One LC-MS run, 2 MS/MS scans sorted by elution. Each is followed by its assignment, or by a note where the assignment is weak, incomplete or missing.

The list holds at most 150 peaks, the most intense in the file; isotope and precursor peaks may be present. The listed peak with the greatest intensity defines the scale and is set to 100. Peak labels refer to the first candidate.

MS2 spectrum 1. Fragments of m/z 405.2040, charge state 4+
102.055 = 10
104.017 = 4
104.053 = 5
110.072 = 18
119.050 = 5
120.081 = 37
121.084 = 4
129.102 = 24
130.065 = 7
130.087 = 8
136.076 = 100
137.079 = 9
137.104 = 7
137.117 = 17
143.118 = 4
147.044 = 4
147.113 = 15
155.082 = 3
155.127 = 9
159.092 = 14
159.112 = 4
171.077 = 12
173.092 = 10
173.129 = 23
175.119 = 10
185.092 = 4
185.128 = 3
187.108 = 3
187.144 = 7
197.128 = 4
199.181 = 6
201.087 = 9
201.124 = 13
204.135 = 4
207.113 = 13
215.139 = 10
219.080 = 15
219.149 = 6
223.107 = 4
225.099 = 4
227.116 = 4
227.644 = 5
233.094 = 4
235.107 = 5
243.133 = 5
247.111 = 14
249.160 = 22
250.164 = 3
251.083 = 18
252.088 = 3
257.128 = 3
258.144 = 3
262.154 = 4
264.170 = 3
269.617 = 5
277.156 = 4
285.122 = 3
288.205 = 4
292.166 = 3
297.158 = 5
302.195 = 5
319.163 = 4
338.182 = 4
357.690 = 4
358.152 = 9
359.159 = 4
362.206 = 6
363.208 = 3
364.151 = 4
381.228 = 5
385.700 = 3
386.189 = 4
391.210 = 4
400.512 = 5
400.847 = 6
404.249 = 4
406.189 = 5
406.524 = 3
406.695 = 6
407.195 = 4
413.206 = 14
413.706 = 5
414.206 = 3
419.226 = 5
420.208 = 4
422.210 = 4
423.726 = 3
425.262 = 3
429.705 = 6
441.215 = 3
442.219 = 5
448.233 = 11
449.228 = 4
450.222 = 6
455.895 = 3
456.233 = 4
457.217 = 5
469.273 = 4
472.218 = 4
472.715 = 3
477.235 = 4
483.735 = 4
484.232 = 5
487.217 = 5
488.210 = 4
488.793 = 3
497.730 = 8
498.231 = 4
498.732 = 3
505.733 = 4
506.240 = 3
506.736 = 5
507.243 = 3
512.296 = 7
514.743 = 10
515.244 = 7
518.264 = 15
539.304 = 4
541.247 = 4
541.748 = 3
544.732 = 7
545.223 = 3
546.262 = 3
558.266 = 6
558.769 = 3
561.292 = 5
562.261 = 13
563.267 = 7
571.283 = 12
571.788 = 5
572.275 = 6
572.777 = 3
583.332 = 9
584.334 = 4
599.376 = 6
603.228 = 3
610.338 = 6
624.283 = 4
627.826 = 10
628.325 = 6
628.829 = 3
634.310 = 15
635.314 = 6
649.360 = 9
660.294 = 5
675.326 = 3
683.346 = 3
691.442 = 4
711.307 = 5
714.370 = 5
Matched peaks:
147.113 → y1 +K
362.206 → y3 +SQ
385.700 → y6²⁺ +HRN[Deamidated]
450.222 → y7²⁺ +E
514.743 → y8²⁺ +E
627.826 → y10²⁺ +LL
235.107 → b2 +YA
364.151 → b3 +E
477.235 → b4 +L
571.283 → b9²⁺
129.102 → y1-H2O
130.087 → y1-NH3
258.144 → y2-NH3
173.092 → y3-NH3²⁺
441.215 → y7-H2O²⁺
505.733 → y8-H2O²⁺
683.346 → y11-H2O²⁺
484.232 → b8-H2O²⁺
207.113 → a2
102.055 → imm. E
110.072 → imm. H
136.076 → imm. Y
137.079 → imm. Y 13C
363.208 → y3 13C
506.240 → y8-H2O²⁺ 13C
515.244 → y8²⁺ 13C
571.788 → b9²⁺ 13C
628.325 → y10²⁺ 13C
628.829 → y10²⁺ 13C2
Possible sequences:
  YAELLEEHRN[Deamidated]SQK (80%)
  YAELLEEHRNSQ[Deamidated]K (15%)
Positional isomers that this scan does not fully resolve.
From protein: Alpha-taxilin (TXLNA, P40222)
Precursor neutral mass: 1616.787 Da

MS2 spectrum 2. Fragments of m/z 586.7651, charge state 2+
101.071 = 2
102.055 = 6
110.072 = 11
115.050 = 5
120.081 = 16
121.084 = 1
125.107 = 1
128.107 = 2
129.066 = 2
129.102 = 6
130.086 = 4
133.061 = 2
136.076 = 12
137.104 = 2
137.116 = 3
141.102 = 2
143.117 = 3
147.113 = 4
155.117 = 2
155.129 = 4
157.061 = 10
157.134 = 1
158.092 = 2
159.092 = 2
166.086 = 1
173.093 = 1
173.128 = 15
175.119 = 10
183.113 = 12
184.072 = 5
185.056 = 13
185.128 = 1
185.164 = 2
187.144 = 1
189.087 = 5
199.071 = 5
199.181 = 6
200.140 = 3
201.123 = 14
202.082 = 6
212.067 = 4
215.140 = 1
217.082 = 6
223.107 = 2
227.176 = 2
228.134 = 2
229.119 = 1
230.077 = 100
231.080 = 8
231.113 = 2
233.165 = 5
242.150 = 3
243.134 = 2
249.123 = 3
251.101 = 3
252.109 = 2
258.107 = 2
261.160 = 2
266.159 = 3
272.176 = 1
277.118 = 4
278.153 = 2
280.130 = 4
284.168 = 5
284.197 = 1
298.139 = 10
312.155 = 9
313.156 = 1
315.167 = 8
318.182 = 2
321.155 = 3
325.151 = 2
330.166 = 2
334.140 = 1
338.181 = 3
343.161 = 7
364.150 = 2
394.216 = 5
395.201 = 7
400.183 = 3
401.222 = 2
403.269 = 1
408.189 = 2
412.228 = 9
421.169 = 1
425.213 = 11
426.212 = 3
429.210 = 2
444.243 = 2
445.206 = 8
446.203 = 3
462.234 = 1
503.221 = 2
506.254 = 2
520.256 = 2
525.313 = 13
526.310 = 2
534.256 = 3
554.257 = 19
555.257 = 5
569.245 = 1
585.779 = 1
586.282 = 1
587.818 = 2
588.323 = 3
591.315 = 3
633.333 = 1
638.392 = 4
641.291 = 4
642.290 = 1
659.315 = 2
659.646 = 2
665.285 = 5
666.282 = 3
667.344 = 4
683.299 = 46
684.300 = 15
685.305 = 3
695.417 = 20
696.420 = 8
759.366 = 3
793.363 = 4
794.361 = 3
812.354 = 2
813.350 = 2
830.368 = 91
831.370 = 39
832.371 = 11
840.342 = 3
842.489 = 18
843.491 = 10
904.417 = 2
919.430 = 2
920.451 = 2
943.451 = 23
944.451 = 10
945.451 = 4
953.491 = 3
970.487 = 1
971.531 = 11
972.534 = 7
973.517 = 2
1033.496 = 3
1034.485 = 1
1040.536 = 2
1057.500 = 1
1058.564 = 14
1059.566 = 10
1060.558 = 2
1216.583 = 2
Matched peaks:
175.119 → y1 +R
338.181 → y2 +Y
425.213 → y3 +S
554.257 → y4 +E
683.299 → y5 +E
830.368 → y6 +F
943.451 → y7 +I
230.077 → b2 +NN[Deamidated]
343.161 → b3 +I
158.092 → y1-NH3
321.155 → y2-NH3
408.189 → y3-NH3
665.285 → y5-H2O
812.354 → y6-H2O
212.067 → b2-H2O
325.151 → b3-H2O
202.082 → a2
315.167 → a3
189.087 → int ES-CO
199.071 → int ES-H2O
201.123 → int N[Deamidated]I-CO
217.082 → int ES
223.107 → int SY-CO
229.119 → int N[Deamidated]I
233.165 → int IF-CO
249.123 → int FE-CO
251.101 → int SY
261.160 → int IF
277.118 → int FE
102.055 → imm. E
120.081 → imm. F
136.076 → imm. Y
121.084 → imm. F 13C
231.080 → b2 13C
555.257 → y4 13C
666.282 → y5-H2O 13C
684.300 → y5 13C
685.305 → y5 13C2
831.370 → y6 13C
832.371 → y6 13C2
944.451 → y7 13C
945.451 → y7 13C2
Possible sequences:
  NN[Deamidated]IFEESYR (70%)
  N[Deamidated]NIFEESYR (30%)
Positional isomers that this scan does not fully resolve.
From protein: E3 ubiquitin-protein ligase NEDD4-like (NEDD4L, Q96PU5)
Precursor neutral mass: 1171.516 Da

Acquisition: The sample comes from Homo sapiens. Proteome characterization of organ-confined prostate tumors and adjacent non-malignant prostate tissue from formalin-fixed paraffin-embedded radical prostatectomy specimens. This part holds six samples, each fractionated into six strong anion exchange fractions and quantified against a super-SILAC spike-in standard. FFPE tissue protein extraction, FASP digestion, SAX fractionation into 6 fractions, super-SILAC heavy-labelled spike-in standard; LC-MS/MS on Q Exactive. Experimental condition: material: prostate tissue, FFPE radical prostatectomy; extract: whole cell protein extract, FASP digest; method: super-SILAC spike-in, SAX fractionation, Q Exactive. Proteins were digested with trypsin. Which fragmentation method? HCD.